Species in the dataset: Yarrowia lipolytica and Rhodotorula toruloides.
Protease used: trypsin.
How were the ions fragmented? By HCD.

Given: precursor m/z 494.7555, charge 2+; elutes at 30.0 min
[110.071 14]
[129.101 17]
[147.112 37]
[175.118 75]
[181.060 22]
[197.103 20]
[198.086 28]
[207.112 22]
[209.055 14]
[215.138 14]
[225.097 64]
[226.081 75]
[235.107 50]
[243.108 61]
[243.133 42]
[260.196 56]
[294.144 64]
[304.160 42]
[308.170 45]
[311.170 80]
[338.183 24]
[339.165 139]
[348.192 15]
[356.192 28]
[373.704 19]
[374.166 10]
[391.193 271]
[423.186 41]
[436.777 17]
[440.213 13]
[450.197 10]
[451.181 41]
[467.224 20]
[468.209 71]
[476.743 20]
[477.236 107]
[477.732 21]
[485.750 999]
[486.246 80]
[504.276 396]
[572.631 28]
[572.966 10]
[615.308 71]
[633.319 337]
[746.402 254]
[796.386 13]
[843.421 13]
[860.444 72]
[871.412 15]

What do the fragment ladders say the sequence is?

Neutral mass 987.496 Da (precursor m/z 494.7555, 2+).

From the C-terminus, the y series, with water plus one proton (19.018) as its origin:
y1 175.118: +156.100 = R
y2 304.160: +129.042 = E
y3 391.193: +87.033 = S
y4 504.276: +113.083 = L/I
y5 633.319: +129.043 = E
y6 746.402: +113.083 = L/I
y7 860.444: +114.042 = N
Step from the last y ion to MH+: 128.06 = Q

b ladder (N-terminus first), start = proton (1.007):
b2 243.108: +242.101 = a gap consistent with N + Q
b3 356.192: +113.084 = L/I

QNLELSER matches; calculated mass 987.499 Da. The mass differences alone cannot distinguish L from I.

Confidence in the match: 99%
Peaks accounted for: 175.118: y1; 215.138: internal LE-CO; 225.097: b2-H2O; 226.081: b2-NH3; 243.108: b2; 243.133: internal LE; 304.160: y2; 338.183: b3-H2O; 339.165: b3-NH3; 356.192: b3; 373.704: y6^2; 374.166: y3-NH3; 391.193: y3; 467.224: b4-H2O; 468.209: b4-NH3; 485.750: precursor-H2O^2; 486.246: precursor-NH3^2; 504.276: y4; 615.308: y5-H2O; 633.319: y5; 746.402: y6; 796.386: b7-H2O; 843.421: y7-NH3; 860.444: y7